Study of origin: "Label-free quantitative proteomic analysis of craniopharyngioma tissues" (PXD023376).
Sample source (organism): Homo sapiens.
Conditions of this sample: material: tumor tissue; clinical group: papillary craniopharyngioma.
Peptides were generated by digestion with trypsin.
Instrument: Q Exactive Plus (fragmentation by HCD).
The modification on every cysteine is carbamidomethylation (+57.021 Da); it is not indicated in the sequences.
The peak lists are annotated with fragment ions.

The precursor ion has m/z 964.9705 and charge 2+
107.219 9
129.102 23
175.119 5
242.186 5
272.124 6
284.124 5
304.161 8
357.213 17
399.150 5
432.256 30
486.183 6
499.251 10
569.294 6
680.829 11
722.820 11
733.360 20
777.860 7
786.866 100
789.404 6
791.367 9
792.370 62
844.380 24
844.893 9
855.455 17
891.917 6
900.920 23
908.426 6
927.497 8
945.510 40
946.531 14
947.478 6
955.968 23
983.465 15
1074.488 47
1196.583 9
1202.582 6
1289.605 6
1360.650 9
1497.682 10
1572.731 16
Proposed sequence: no confident match